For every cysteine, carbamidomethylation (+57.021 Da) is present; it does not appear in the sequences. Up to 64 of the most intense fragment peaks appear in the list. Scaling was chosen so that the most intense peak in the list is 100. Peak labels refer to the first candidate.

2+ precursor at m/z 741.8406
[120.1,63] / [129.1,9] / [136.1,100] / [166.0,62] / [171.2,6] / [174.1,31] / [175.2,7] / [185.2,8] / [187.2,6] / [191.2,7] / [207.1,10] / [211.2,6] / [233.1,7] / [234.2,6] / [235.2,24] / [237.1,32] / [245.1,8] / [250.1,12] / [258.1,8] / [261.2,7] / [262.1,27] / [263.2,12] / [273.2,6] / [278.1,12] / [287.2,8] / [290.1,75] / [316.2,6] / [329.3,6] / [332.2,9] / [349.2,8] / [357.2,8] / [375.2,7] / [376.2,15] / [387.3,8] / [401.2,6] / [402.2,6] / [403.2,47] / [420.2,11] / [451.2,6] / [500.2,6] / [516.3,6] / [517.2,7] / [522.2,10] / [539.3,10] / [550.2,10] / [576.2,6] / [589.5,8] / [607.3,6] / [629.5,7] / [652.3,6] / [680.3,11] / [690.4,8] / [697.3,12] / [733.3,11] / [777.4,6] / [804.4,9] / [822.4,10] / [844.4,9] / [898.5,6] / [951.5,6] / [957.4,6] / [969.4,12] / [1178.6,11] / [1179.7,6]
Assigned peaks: 166.0 y1, 237.1 y2, 290.1 b2, 403.2 b3, 550.2 b4, 607.3 b5, 822.4 b7, 969.4 b8, 690.4 b6-H2O, 804.4 b7-H2O, 951.5 b8-H2O, 262.1 a2, 375.2 a3, 522.2 a4, 680.3 a6, 120.1 F immonium, 136.1 Y immonium
Peptide: AW[Dioxidation]LFGTNFNYAF, highly likely
Mass error: +3.4 ppm; Explained intensity: 55%; Bonds covered: 8 of 11; Stretches of unproven order: A1-W2, T6-N7, N9-Y10

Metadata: The sample comes from Salmonella phage SPN3US. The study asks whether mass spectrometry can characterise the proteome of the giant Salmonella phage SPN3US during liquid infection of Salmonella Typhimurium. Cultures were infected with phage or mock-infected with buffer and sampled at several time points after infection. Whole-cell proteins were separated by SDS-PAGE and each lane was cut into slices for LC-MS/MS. Conditions of this sample: material: cells; medium: M9CA medium with glucose. Peptides were produced with trypsin as the protease. Source instrument: Orbitrap Fusion Lumos. Fragment m/z values are accurate only to about 0.5.